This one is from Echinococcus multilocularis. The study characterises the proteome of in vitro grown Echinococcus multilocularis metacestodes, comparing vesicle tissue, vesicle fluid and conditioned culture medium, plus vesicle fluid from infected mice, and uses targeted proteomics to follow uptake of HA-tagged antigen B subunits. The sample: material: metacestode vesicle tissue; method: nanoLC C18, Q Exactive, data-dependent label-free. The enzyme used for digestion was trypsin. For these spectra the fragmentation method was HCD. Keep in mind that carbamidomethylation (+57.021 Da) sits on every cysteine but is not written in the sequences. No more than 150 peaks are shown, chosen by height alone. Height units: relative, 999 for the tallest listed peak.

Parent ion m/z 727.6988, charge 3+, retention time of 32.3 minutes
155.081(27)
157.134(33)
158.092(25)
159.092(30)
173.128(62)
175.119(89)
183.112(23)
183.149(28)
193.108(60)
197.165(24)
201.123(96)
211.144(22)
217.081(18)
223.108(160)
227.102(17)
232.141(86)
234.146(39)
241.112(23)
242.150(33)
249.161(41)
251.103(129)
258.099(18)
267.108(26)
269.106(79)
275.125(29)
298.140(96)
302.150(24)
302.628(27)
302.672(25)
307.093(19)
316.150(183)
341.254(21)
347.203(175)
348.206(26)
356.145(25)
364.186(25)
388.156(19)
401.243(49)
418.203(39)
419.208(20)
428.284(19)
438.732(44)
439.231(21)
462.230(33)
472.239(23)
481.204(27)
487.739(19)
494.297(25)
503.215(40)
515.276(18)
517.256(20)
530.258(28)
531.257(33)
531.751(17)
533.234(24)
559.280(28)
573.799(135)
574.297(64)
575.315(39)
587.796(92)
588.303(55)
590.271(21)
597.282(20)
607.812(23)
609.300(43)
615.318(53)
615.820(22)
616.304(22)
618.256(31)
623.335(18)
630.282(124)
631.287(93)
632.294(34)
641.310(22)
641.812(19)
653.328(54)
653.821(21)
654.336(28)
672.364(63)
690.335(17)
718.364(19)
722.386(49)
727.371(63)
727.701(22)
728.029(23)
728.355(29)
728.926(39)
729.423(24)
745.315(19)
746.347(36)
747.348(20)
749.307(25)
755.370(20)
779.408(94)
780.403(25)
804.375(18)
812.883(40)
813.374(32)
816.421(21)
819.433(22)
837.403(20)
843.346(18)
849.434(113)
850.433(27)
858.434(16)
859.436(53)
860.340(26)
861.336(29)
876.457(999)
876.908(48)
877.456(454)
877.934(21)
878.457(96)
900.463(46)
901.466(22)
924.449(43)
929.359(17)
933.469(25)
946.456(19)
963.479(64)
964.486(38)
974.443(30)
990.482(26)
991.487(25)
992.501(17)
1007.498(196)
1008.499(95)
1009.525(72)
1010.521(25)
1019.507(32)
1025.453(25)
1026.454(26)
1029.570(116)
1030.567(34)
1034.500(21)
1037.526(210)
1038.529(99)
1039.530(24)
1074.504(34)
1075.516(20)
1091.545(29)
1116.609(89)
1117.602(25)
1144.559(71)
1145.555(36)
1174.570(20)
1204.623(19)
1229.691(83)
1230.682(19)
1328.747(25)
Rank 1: LSDIKDVEHHMPGFLDATR (confidence 0.99)
Molecular formula: C95H149N27O30S | Mass error: +2.8 ppm | Source protein: Inorganic pyrophosphatase (EmuJ_000487400, A0A068Y611) | Order taken from the database: I4-K5, V7-E8, A17-T18
Peaks accounted for: 175.119 -> y1 +R | 347.203 -> y3 +AT | 462.230 -> y4 +D | 575.315 -> y5 +L | 722.386 -> y6 +F | 779.408 -> y7 +G | 876.457 -> y8 +P | 438.732 -> y8(2+) | 1007.498 -> y9 +M | 1144.559 -> y10 +H | 641.310 -> y11(2+) +H | 755.370 -> y13(2+) +VE | 812.883 -> y14(2+) +D | 933.469 -> y16(2+) +IK | 1034.500 -> y18(2+) +SD | 201.123 -> b2 +LS | 316.150 -> b3 +D | 672.364 -> b6 +IKD | 900.463 -> b8 +VE | 1037.526 -> b9 +H | 587.796 -> b10(2+) +H | 158.092 -> y1-NH3 | 223.108 -> y4-NH3(2+) | 859.436 -> y8-NH3 | 990.482 -> y9-NH3 | 804.375 -> y14-NH3(2+) | 183.112 -> b2-H2O | 298.140 -> b3-H2O | 1019.507 -> b9-H2O | 173.128 -> a2 | 1009.525 -> a9 | 727.701 -> p(3+) | 155.081 -> internal PG | 241.112 -> internal HM-CO | 267.108 -> internal EH | 269.106 -> internal HM | 275.125 -> internal HH | 302.150 -> internal PGF | 472.239 -> internal DIKD | 481.204 -> internal DVEH | 503.215 -> internal HHMP | 530.258 -> internal PGFLD | 348.206 -> y3 13C | 439.231 -> y8(2+) 13C | 588.303 -> b10(2+) 13C | 641.812 -> y11(2+) 13C | 728.029 -> p(3+) 13C | 877.456 -> y8 13C | 878.457 -> y8 13C2 | 901.466 -> b8 13C | 991.487 -> y9-NH3 13C | 1008.499 -> y9 13C | 1010.521 -> a9 13C | 1038.529 -> b9 13C | 1039.530 -> b9 13C2 | 1145.555 -> y10 13C
Likely interfering peptide: TDDIMHESIYIDDPDADGR (3+, m/z 726.65): 217.081 -> b2 | 232.141 -> y2 | 418.203 -> y4 | 533.234 -> y5 | 630.282 -> y6 | 745.315 -> y7 | 860.340 -> y8